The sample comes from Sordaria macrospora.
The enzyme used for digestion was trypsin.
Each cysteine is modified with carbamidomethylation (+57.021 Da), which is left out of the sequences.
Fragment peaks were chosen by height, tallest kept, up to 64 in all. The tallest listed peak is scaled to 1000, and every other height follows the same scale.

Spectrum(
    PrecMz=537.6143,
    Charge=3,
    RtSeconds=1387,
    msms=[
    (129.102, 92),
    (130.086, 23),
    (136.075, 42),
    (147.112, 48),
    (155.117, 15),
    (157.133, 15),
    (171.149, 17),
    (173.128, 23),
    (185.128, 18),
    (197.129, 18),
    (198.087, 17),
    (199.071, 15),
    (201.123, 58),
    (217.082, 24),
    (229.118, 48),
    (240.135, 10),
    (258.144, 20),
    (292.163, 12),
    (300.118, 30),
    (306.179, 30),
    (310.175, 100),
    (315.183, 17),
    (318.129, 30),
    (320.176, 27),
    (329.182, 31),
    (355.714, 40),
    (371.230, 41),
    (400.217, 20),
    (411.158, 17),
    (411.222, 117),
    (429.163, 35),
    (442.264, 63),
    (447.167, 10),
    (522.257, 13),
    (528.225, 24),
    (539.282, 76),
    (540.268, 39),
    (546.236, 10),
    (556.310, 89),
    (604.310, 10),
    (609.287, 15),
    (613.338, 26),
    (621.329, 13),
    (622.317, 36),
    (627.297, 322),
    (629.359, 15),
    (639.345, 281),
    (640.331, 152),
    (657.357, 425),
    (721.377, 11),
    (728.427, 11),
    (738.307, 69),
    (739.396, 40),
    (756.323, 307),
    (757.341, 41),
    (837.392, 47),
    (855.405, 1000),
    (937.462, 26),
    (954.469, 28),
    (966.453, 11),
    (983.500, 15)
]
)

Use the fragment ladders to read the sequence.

The 3+ precursor ion, m/z 537.6143, has neutral mass 1609.821 Da.

y ladder, starting at 19.018 for water plus a proton, read from the C-terminus:
y1 147.112: +128.094 = K
y2 310.175: +163.063 = Y
y3 411.222: +101.047 = T
y4 540.268: +129.046 = E
y5 627.297: +87.029 = S
y7 855.405: +228.108 = possibly D + L/I, or E + V, or M + P
y8 954.469: +99.064 = V
How far from the last y ion to MH+? 656.36 = a stretch that the mass alone does not identify

b ions in order from the N-terminus, measured from a proton (1.007):
b2 258.144: +257.137 = possibly E + K, or R + T
b3 371.230: +113.086 = L/I
b4 442.264: +71.034 = A
b5 556.310: +114.046 = N
b6 657.357: +101.047 = T

Partial sequence: <257.137>LANTV<228.108>SETYK. Mass does not tell L from I, so L stands for either.

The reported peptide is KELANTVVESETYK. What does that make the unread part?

Gap 257.137 -> KE (257.138)
Gap 228.108 -> VE (228.111)
The whole peptide comes to 1609.820 Da, against 1609.821 measured.

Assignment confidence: 0.99
Fragment assignments: 147.112 [y1]; 310.175 [y2]; 411.222 [y3]; 540.268 [y4]; 627.297 [y5]; 855.405 [y7]; 954.469 [y8]; 258.144 [b2]; 371.230 [b3]; 442.264 [b4]; 556.310 [b5]; 657.357 [b6]; 329.182 [b6++]; 129.102 [y1-H2O]; 130.086 [y1-NH3]; 292.163 [y2-H2O]; 522.257 [y4-H2O]; 609.287 [y5-H2O]; 837.392 [y7-H2O]; 240.135 [b2-H2O]; 539.282 [b5-NH3]; 639.345 [b6-H2O]; 640.331 [b6-NH3]; 320.176 [b6-H2O++]; 739.396 [b7-NH3]; 629.359 [a6]; 157.133 [internal-LA-CO]; 173.128 [internal-TV-CO]; 185.128 [internal-LA]; 199.071 [internal-ES-H2O]; 201.123 [internal-TV]; 217.082 [internal-ES]; 229.118 [internal-VE]; 300.118 [internal-SET-H2O]; 318.129 [internal-SET]; 400.217 [internal-LANT]; 447.167 [internal-ESET]; 136.075 [imm Y]